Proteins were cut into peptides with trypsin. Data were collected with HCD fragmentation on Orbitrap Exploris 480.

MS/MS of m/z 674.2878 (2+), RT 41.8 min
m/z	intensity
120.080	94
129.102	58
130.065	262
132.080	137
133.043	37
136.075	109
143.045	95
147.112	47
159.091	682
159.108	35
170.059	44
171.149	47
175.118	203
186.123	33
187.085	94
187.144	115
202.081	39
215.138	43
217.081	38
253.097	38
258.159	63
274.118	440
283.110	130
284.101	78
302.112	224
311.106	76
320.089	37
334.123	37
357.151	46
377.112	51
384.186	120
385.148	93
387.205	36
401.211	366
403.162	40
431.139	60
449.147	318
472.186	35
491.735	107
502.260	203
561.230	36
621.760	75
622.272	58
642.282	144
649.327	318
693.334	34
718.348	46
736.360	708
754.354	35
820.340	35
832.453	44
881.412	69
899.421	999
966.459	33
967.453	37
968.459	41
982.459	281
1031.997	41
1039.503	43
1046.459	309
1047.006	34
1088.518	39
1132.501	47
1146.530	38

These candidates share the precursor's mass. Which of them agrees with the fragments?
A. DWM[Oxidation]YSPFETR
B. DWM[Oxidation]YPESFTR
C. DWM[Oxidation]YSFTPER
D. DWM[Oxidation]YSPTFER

C, namely DWM[Oxidation]YSFTPER. In terms of matched b and y ions, the counts are 7 for A, 6 for B, 9 for C and 7 for D.

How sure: high
Labelled peaks:
175.118,y1
401.211,y3
502.260,y4
649.327,y5
736.360,y6
899.421,y7
1046.459,y8
302.112,b2
449.147,b3
384.186,y3-NH3
718.348,y6-H2O
881.412,y7-H2O
982.459,y8-CH4SO
284.101,b2-H2O
385.148,b3-CH4SO
431.139,b3-H2O
274.118,a2
642.282,parent-CH4SO++
283.110,int(M[Oxidation]Y-CO)
311.106,int(M[Oxidation]Y)
334.123,int(WM[Oxidation])
120.080,imm(F)
136.075,imm(Y)
159.091,imm(W)